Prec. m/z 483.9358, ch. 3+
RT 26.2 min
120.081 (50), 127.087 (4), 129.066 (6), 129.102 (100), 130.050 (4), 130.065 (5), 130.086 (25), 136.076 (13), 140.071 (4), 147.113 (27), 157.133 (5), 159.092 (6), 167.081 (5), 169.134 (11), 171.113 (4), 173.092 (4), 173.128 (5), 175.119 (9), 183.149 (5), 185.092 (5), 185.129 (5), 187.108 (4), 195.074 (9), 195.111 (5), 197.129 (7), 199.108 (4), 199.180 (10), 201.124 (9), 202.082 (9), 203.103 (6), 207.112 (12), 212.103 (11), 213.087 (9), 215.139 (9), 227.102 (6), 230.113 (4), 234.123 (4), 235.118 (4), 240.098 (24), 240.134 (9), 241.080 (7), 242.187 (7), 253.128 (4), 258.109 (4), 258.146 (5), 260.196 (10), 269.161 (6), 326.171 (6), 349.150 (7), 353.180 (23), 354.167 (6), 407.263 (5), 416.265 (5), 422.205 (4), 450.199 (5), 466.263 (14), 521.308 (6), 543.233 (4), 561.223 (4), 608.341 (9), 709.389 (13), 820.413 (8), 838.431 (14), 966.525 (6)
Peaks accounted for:
ion	m/z
y1	147.113
y2	260.196
y3	407.263
y4	521.308
y5	608.341
y6	709.389
y7	838.431
y8	966.525
b2	258.109
y1-H2O	129.102
y1-NH3	130.086
y2-H2O	242.187
y7-H2O	820.413
b2-H2O	240.098
b2-NH3	241.080
b3-H2O	353.180
b3-NH3	354.167
b4-H2O	466.263
a2	230.113
internal SNF	349.150
internal TSNF	450.199
imm. F	120.081
Top hit: QEIIKETSNFIK, confident, 99%
Elemental formula: C65H108N16O21; Precursor error: -1.3 ppm; Intensity explained: 58%; Cleavages seen: 9 of 11; Peptide ends: one end was not made by the enzyme

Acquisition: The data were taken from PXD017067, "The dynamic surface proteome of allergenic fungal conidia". Conditions of this sample: organism: Alternaria alternata; material: resting conidia. Proteins were digested with trypsin. Data were collected on Q Exactive.